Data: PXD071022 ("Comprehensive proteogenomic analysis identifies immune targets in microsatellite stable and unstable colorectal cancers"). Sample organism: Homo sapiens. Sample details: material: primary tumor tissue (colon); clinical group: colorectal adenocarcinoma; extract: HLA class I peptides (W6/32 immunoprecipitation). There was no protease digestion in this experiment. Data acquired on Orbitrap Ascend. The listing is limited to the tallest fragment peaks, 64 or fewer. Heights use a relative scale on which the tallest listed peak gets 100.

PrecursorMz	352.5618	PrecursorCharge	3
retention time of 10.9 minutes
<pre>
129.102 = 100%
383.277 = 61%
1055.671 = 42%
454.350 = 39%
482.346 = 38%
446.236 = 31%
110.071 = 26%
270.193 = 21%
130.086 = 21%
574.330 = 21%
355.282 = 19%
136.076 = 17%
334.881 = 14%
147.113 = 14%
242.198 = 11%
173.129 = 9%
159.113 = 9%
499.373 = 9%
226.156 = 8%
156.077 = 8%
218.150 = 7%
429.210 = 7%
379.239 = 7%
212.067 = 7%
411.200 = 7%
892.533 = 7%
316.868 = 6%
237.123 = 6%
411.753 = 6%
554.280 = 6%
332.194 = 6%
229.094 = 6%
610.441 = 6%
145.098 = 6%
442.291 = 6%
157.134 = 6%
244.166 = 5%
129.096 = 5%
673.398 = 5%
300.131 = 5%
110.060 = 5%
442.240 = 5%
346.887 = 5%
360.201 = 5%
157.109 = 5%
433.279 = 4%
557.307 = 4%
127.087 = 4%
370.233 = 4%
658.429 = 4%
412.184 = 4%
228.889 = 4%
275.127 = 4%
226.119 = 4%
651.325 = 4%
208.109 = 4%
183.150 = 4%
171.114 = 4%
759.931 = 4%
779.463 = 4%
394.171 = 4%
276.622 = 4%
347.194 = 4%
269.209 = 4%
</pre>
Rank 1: RIIVKNNAK
Confidence: very high, 99%
Formula: C46H86N16O12; Monoisotopic mass: 1054.6611 Da; Mass error: +2.3 ppm; Explained intensity: 64%; Cleavages seen: 7 of 8; Order not fixed by the main ion series: R1-I2
Ions assigned:
- y1, 147.113
- y2, 218.150
- y3, 332.194
- y4, 446.236
- y5, 574.330
- y6, 673.398
- b2, 270.193
- b3, 383.277
- b4, 482.346
- b5, 610.441
- y1-H2O, 129.102
- y1-NH3, 130.086
- y4-NH3, 429.210
- y5-NH3, 557.307
- b2-NH3++, 127.087
- b8-NH3, 892.533
- a2, 242.198
- a3, 355.282
- a4, 454.350
- precursor-NH3+++, 346.887
- precursor, 1055.671
- internal NNA, 300.131